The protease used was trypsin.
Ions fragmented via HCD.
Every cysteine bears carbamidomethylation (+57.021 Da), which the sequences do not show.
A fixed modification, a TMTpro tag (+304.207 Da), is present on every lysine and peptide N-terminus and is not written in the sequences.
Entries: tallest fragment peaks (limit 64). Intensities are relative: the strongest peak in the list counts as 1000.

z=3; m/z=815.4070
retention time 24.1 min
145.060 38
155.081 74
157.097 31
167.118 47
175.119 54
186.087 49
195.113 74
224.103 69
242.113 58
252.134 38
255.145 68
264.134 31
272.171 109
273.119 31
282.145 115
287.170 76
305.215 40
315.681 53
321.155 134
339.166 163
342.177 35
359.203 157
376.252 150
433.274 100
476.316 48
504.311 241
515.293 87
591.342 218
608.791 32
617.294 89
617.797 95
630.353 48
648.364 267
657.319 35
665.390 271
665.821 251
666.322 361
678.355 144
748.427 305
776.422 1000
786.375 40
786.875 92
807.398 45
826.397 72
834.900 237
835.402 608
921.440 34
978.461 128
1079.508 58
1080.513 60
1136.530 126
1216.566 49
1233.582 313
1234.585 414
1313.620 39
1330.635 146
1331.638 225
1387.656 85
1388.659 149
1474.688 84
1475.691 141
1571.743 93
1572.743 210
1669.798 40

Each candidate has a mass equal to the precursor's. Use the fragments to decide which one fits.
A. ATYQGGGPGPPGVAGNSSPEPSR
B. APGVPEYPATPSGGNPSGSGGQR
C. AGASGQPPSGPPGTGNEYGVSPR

It is C, AGASGQPPSGPPGTGNEYGVSPR. b and y ion matches: 3 for A, 2 for B and 25 for C.

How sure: 0.99
Annotation: 776.422 = b_6; 1234.585 = y_12 iso1; 666.322 = y_13^2+ iso1; 1233.582 = y_12; 748.427 = a_6; 648.364 = b_5; 665.821 = y_13^2+; 504.311 = b_3; 834.900 = y_17^2+; 1331.638 = y_13 iso1; 591.342 = b_4; 339.166 = internal PPSG; 359.203 = y_3; 376.252 = b_1; 1330.635 = y_13; 678.355 = y_6; 1475.691 = y_15 iso1; 978.461 = y_9; 1136.530 = y_11; 282.145 = internal PPS; 272.171 = y_2; 433.274 = b_2; 617.797 = y_12^2+ iso1; 1571.743 = y_16; 617.294 = y_12^2+; 515.293 = y_5; 1387.656 = y_14; 1474.688 = y_15; 155.081 = internal GP; 195.113 = internal PP; 224.103 = internal PSG-18; 255.145 = y_2-17; 1080.513 = y_10 iso1; 1079.508 = y_10; 242.113 = internal PSG; 175.119 = y_1; 1216.566 = y_12-17; 186.087 = internal GQ; 476.316 = a_3; 630.353 = b_5-18; 167.118 = internal PP-28; 807.398 = y_7; 786.375 = y_16^2+; 305.215 = whole tag; 1313.620 = y_13-17; 252.134 = internal GPP; 145.060 = internal SG; 342.177 = y_3-17; 921.440 = y_8; 273.119 = internal SGQ; 157.097 = internal GV; 264.134 = internal PPS-18